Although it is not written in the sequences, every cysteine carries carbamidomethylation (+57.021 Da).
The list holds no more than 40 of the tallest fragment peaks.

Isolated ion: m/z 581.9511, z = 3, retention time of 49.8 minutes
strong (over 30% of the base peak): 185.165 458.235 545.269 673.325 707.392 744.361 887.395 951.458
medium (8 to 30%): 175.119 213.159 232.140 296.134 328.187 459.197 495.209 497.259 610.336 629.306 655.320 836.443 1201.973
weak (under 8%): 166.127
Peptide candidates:
  SAHYVASNGIAQSPEGR | 99%
Error: -1.2 ppm | Explained intensity: 51% | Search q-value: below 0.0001 | Protein's organism: Pseudomonas aeruginosa | Measured neutral mass: 1742.831 Da
Assignments: 175.119 = y1, 232.140 = y2, 458.235 = y4, 545.269 = y5, 673.325 = y6, 744.361 = y7, 296.134 = b3, 459.197 = b4, 629.306 = b6, 887.395 = b9, 655.320 = y6-H2O

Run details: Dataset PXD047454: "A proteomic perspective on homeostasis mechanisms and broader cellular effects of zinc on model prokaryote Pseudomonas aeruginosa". Sampled organism(s): Pseudomonas aeruginosa PAO1. Sample conditions: material: cells; medium: M9 minimal medium; time: 16 h (mid-log phase). The digest was prepared with trypsin. Source instrument: Q Exactive.